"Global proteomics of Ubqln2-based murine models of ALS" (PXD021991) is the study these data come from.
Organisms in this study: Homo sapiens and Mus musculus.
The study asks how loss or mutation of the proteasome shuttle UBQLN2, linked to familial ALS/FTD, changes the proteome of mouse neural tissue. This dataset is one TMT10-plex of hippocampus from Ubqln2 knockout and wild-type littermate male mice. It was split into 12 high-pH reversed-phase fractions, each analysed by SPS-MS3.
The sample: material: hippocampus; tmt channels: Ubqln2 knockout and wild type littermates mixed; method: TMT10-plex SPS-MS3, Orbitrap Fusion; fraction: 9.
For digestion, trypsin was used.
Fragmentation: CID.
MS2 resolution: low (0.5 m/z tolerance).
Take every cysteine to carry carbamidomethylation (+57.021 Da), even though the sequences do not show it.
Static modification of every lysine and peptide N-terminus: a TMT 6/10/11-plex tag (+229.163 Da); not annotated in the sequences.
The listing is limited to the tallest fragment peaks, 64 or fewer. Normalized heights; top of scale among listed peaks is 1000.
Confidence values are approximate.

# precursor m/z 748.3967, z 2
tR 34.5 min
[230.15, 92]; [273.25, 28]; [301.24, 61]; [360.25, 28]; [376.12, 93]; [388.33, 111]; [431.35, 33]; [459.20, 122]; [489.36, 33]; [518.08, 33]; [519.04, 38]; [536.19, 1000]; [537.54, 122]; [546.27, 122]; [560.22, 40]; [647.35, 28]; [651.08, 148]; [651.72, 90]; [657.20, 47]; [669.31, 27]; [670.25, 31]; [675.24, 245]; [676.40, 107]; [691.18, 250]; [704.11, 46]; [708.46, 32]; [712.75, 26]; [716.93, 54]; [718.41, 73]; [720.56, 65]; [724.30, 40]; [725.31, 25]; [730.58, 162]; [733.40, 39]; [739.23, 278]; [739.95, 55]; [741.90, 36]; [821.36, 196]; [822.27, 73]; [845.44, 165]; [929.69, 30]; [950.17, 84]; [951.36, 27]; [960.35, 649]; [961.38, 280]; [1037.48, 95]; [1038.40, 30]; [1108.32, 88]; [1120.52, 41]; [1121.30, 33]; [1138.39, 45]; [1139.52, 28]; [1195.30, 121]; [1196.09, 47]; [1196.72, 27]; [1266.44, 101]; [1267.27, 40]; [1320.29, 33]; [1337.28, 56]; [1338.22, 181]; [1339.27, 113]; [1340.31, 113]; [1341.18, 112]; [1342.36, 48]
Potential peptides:
1. ASASEAVDCK, probability 99%
Modified residues: only the fixed ones | Theoretical neutral mass: 1494.7754 Da | Precursor mass error: +2.3 ppm | Cleavages seen: 8 of 9 | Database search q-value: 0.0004 | Stretches of unproven order: A6-V7
Explained peaks:
a1+ 273.25
b1+ 301.24
a2+ 360.25
y1+ 376.12
b2+ 388.33
a3+ 431.35
b3+ 459.20
y2+ 536.19
b4+ 546.27
a5+ 647.35
y3+ 651.08
b5-H2O+ 657.20
b5+ 675.24
b5+ isotope 676.40
a6+ 718.41
y4-NH3+ 733.40
prec-H2O++ 739.23
y5+ 821.36
y5+ isotope 822.27
b7+ 845.44
y6+ 950.17
y6+ isotope 951.36
b8+ 960.35
b8+ isotope 961.38
y7+ 1037.48
y7+ isotope 1038.40
y8+ 1108.32
b9+ 1120.52
y9+ 1195.30